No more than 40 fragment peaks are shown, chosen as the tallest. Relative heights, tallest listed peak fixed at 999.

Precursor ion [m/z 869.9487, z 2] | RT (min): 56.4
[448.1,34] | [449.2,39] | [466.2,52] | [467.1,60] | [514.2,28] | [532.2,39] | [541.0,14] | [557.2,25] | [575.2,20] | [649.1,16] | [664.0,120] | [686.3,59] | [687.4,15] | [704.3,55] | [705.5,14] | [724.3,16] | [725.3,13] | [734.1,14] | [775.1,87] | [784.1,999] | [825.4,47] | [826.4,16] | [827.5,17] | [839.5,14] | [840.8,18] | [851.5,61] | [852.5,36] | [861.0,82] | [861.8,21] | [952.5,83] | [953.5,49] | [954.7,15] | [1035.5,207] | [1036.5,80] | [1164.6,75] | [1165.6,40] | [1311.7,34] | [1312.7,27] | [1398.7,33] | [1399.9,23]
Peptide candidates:
#1 ATPASFEPTIDYVVTK (90%)
Precursor error: +0.2 ppm
Bonds covered: 6 of 15
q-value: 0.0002
Source protein: Carbamoyl phosphate synthase large chain (carB, A0A1E7YTY9)
Location: 342-357
Protein's organism: Acidithiobacillus caldus
Order not fixed by the main ion series: A1-T2, P3-A4, P8-I10, D11-K16
Fragment annotation:
| m/z | ion |
|---|---|
| 557.2 | b6-H2O |
| 575.2 | b6 |
| 686.3 | b7-H2O |
| 687.4 | b7-H2O iso1 |
| 704.3 | b7 |
| 724.3 | y6 |
| 775.1 | y14-H2O(2+) |
| 784.1 | y14(2+) |
| 825.4 | y15-H2O(2+) |
| 861.0 | parent-H2O(2+) |
| 1035.5 | y9 |
| 1036.5 | y9 iso1 |
| 1164.6 | y10 |
| 1165.6 | y10 iso1 |
| 1311.7 | y11 |
| 1312.7 | y11 iso1 |
| 1398.7 | y12 |
| 1399.9 | y12 iso1 |

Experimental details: Taxon: Acidithiobacillus caldus. Digestion protease: trypsin. Spectra were recorded on LTQ Orbitrap Elite using CID fragmentation. Low-resolution MS/MS; allow 0.5 m/z on fragment masses.